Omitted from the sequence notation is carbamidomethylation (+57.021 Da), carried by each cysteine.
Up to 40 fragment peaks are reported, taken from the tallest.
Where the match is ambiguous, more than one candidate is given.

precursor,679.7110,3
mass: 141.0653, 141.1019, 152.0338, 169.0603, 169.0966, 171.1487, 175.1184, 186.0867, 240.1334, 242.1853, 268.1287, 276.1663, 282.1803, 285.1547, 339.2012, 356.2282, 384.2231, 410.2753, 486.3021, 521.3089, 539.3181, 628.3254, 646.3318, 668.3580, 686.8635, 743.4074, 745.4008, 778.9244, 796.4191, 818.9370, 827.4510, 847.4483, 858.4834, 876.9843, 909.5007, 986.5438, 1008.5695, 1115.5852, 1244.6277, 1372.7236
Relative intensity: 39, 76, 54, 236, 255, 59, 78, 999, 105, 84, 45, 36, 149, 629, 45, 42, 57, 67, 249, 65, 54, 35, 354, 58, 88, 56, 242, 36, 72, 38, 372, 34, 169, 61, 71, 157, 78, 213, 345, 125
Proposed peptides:
1) GQVVPALKEEQLVCPITR	99%
Modifications: only the fixed ones | Elemental formula: C89H153N25O27S | Calculated monoisotopic mass: 2036.1088 Da | Precursor error: +1.1 ppm | Matched intensity: 90% | Bonds covered: 15 of 17 | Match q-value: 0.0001
Peak labels: 141.1019 is PA-CO internal, 169.0603 is b2-NH3, 169.0966 is PA internal, 175.1184 is y1, 186.0867 is b2, 242.1853 is LK internal, 268.1287 is b3-NH3, 276.1663 is y2, 282.1803 is PAL internal, 285.1547 is b3, 356.2282 is a4, 384.2231 is b4, 410.2753 is PALK internal, 486.3021 is y4, 539.3181 is PALKE internal, 628.3254 is y5-H2O, 646.3318 is y5, 668.3580 is PALKEE internal, 686.8635 is y11^2, 743.4074 is y12^2, 745.4008 is y6, 778.9244 is y13^2, 818.9370 is y14-NH3^2, 827.4510 is y14^2, 858.4834 is y7, 876.9843 is y15^2, 986.5438 is y8, 1115.5852 is y9, 1244.6277 is y10, 1372.7236 is y11

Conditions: Digestion protease: trypsin.